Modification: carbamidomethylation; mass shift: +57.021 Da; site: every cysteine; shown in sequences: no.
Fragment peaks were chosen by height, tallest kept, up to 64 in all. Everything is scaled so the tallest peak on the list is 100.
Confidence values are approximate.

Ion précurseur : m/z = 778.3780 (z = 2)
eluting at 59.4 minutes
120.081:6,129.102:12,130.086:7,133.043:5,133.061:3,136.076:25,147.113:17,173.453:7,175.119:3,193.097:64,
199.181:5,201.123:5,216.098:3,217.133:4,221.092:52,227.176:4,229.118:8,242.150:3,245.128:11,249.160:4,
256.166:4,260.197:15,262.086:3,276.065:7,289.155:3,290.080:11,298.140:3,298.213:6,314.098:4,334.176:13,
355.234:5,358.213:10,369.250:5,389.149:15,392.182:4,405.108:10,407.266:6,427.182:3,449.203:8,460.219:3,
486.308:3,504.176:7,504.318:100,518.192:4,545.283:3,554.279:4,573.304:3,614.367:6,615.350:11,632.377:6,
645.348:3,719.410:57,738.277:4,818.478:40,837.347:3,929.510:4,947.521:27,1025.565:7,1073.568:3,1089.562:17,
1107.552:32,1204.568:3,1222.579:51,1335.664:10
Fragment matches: 147.113: y1 | 260.197: y2 | 407.266: y3 | 504.318: y4 | 632.377: y5 | 719.410: y6 | 818.478: y7 | 947.521: y8 | 1107.552: y9 | 554.279: y9++ | 1222.579: y10 | 1335.664: y11 | 221.092: b2 | 334.176: b3 | 449.203: b4 | 738.277: b6 | 837.347: b7 | 129.102: y1-H2O | 130.086: y1-NH3 | 486.308: y4-H2O | 615.350: y5-NH3 | 929.510: y8-H2O | 1204.568: y10-H2O | 193.097: a2 | 201.123: internal LD-CO | 216.098: internal SQ | 217.133: internal PF-CO | 229.118: internal LD | 245.128: internal PF | 262.086: internal CE-CO | 276.065: internal DC | 290.080: internal CE | 358.213: internal PFL | 389.149: internal LDC | 392.182: internal YLD | 405.108: internal DCE | 460.219: internal SQPF | 504.176: internal DCEV | 518.192: internal LDCE | 120.081: immonium F | 133.043: immonium C(cam) | 136.076: immonium Y
Putative IDs:
#1 GYLDCEVSQPFLK (confidence 99%)
Theoretical neutral mass: 1554.7388 Da
Backbone bonds with an ion: 11 of 12
From protein: Outer membrane protein assembly factor BamA (SMUL_0310, A0AA86E1C2)
Location: 229-241
Protein's organism: Sulfurospirillum multivorans

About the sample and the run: Organisms in this study: Sulfurospirillum multivorans and Sulfurospirillum cavolei NBRC 109482. Recorded for this sample: material: cells; extract: crude extract, short SDS gel cleanup. Digested with trypsin. Acquired on Orbitrap Fusion with HCD.